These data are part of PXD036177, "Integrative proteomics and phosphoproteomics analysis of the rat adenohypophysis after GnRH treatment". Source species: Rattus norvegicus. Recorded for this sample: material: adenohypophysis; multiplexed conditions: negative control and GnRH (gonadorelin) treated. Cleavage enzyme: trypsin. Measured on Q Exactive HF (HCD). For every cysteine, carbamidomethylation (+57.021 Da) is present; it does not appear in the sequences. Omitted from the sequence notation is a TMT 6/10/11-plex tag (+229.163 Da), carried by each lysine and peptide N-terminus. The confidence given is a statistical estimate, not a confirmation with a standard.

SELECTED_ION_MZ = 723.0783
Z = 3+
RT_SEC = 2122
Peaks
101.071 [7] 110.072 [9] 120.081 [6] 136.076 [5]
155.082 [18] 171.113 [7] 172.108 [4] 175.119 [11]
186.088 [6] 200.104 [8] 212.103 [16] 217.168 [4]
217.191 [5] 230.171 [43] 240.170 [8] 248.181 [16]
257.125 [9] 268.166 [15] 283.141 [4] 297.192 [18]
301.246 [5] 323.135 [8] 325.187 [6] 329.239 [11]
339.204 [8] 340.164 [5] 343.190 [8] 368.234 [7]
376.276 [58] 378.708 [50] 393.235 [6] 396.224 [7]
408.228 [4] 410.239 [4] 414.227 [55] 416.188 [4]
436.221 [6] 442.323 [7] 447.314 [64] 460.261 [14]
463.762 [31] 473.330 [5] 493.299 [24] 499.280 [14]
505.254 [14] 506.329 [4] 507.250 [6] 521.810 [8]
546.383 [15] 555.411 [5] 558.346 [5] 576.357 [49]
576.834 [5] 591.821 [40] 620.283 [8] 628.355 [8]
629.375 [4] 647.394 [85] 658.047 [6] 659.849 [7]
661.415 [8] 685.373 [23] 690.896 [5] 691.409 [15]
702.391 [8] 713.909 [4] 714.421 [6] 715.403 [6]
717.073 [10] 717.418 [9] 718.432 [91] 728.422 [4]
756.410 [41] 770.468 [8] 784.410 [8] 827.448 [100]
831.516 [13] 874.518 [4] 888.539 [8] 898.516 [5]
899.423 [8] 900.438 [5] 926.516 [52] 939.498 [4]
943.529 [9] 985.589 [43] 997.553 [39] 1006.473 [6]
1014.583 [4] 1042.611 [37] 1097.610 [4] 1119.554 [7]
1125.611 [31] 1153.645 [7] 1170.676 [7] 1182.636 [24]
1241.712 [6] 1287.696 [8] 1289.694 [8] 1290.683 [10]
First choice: ETPAGAAVAQGPGLAAEAK (99%)
PTMs: only the fixed ones; Formula: C89[13C]8H161N23[15N]2O30; Calculated mass: 2166.2050 Da; Error: +3.7 ppm; From protein: Death-inducer obliterator 1 (Dido1, A0A8I5ZXE0); Protein positions: 1593-1611; Organism: Rattus norvegicus; Residues the ladder does not order: E1-T2, P3-A4
Peak identities:
mz,ion
101.071,imm Q
155.082,internal GP
171.113,internal AV
172.108,internal AQ-28
186.088,internal QG
200.104,internal AQ
212.103,internal GPG
230.171,whole tag
257.125,internal AQG
268.166,internal PGL
283.141,internal QGP
325.187,internal GPGL
339.204,internal PGLA
340.164,internal QGPG
376.276,y1
410.239,internal PGLAA
447.314,y2
460.261,b2
493.299,y8^2
521.810,y9^2
558.346,y3-18
576.357,y3
576.834,y10-18^2
628.355,b4
647.394,y4
685.373,b5
717.073,prec-18^3
718.432,y5
756.410,b6
827.448,b7
831.516,y6
888.539,y7
898.516,a8
926.516,b8
985.589,y8
997.553,b9
1042.611,y9
1125.611,b10
1153.645,y10-17
1170.676,y10
1182.636,b11
1241.712,y11